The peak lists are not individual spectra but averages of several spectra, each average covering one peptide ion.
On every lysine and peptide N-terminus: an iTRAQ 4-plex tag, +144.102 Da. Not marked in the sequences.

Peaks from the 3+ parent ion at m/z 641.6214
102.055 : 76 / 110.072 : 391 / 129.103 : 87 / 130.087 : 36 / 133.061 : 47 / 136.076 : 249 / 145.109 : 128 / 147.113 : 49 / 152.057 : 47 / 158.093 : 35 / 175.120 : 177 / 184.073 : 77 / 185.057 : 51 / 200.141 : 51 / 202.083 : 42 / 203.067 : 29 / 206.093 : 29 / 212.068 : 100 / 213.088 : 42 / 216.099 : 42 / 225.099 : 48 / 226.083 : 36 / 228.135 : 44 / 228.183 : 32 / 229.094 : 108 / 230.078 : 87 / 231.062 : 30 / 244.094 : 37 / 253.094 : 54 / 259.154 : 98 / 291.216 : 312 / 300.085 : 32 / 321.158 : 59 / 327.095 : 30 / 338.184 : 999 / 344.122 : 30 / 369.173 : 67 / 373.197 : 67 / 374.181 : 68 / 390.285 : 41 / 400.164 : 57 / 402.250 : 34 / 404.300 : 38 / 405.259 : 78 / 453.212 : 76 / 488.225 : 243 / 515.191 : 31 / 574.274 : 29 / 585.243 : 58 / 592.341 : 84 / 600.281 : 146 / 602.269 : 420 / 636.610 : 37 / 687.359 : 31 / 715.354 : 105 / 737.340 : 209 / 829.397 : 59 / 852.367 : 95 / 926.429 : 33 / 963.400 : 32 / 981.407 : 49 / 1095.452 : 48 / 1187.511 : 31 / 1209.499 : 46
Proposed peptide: NNNNINNEDHFDYR
Assignment confidence: almost certain
Modifications: only the fixed ones
Formula: C77[13C]3H115N26[15N]O29
Explained intensity: 58%
Peak assignments:
102.055 imm. E
110.072 imm. H
136.076 imm. Y
145.109 intact tag
158.093 y1-NH3
175.120 y1
200.141 internal NI-CO
216.099 internal NE-CO
225.099 internal DH-CO
226.083 internal NE-H2O
228.135 internal NI
229.094 internal NN
244.094 internal NE
253.094 internal DH
259.154 b1
321.158 y2-NH3
338.184 y2
369.173 y5++
373.197 b2
400.164 internal DHF
453.212 y3
515.191 internal DHFD
600.281 y4
737.340 y5
852.367 y6
963.400 y7-H2O
981.407 y7
1095.452 y8
1209.499 y9

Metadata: The sample material stems from Plasmodium falciparum. These are HCD spectra.